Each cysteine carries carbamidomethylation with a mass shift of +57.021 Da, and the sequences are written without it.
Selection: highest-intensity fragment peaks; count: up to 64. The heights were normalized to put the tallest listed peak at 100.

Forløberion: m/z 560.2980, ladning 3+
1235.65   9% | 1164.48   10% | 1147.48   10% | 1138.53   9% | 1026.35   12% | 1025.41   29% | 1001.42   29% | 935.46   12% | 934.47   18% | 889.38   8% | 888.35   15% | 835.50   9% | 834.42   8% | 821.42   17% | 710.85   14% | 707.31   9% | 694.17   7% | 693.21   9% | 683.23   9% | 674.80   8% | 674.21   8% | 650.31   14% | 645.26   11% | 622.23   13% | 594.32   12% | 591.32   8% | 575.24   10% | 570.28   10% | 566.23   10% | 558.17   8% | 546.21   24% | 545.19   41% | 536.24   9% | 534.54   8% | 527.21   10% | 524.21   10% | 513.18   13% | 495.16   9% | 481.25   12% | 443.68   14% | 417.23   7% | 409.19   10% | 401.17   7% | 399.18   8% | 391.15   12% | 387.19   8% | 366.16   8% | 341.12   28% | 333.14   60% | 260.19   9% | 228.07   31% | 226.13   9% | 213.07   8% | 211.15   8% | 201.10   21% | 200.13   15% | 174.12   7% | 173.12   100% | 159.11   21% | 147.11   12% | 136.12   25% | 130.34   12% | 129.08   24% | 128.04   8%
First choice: TVINIIHDEVPDWK (confidence 0.99)
Precursor mass error: -0.3 ppm | Matched intensity: 42% | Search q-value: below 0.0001 | Species: Trichodesmium erythraeum | Stretches of unproven order: T1-V2, N4-I5, D8-V10, P11-D12
Fragment assignments:
129.08,y1-H2O
147.11,y1
159.11,immonium W
173.12,a2
201.10,b2
333.14,y2
513.18,y8^2
524.21,b5-NH3
527.21,y4-H2O
545.19,y4
674.21,b12^2 or y11-H2O^2
683.23,y11^2
888.35,y7
889.38,y7 13C
1025.41,y8
1026.35,y8 13C
1138.53,y9

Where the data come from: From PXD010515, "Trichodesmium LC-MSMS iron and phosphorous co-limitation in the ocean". The sample under study is from Trichodesmium erythraeum IMS101. The sample: strain: IMS101. enzyme=trypsin. MS/MS acquired on Orbitrap Fusion. Fragments were measured at unit resolution, so match them within 0.5 m/z.